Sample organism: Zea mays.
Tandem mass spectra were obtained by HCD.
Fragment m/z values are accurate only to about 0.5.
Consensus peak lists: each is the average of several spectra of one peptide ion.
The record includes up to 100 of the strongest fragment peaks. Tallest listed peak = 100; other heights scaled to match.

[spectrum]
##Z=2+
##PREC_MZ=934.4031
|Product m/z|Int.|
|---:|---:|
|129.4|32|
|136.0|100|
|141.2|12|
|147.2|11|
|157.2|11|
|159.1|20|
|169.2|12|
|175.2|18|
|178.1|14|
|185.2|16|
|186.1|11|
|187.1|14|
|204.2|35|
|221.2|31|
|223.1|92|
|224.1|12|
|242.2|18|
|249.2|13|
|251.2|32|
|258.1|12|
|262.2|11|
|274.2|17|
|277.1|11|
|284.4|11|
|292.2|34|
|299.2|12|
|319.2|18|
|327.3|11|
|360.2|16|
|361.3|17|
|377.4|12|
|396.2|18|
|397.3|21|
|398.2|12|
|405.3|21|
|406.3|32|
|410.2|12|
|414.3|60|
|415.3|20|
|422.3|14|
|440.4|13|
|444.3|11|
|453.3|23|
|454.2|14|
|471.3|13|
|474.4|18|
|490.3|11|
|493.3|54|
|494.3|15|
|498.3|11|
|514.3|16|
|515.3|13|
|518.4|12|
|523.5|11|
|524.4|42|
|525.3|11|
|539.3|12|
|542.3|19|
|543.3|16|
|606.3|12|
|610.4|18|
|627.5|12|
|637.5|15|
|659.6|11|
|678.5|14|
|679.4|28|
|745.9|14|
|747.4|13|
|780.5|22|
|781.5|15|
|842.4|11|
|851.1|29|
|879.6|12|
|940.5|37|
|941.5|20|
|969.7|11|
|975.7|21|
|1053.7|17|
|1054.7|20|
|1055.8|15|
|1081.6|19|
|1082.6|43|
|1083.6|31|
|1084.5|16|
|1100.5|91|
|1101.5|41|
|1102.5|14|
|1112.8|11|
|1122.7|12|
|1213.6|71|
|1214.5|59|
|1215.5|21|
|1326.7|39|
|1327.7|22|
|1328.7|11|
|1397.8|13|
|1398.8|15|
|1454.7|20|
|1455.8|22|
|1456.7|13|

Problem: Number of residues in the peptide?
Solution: Length: 16 residues.

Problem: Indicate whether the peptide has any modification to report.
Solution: Yes, it is modified: carbamidomethylation on C8 and carbamidomethylation on C9.

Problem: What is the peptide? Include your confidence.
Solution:
1. SYYGALLC(cam)C(cam)TWSSDGK, probability 0.99

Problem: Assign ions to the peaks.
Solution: 136.0: imm Y, 147.2: y1, 159.1: imm W, 187.1: y2-NH3, 204.2: y2, 223.1: a2, 251.2: b2, 319.2: y3, 396.2: b3-H2O, 406.3: y4, 414.3: b3, 415.3: b3 13C, 453.3: b4-H2O, 471.3: b4, 493.3: y5, 494.3: y5 13C, 514.3: a5, 524.4: b5-H2O, 525.3: b5-H2O 13C, 542.3: b5, 627.5: a6, 637.5: b6-H2O, 679.4: y6, 780.5: y7, 940.5: y8, 941.5: y8 13C, 1100.5: y9, 1101.5: y9 13C, 1213.6: y10, 1214.5: y10 13C, 1326.7: y11, 1327.7: y11 13C, 1397.8: y12, 1454.7: y13, 1455.8: y13 13C

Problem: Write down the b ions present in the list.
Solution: b2, b3, b4 and b5.

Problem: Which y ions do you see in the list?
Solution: y1, y2, y3, y4, y5, y6, y7, y8, y9, y10, y11, y12 and y13.

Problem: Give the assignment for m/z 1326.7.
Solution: For m/z 1326.7, the assignment is y11: the last 11 residues (LLCCTWSSDGK), charge 1+.

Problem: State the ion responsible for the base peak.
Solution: m/z 136.0, ion imm Y, the immonium ion of tyrosine.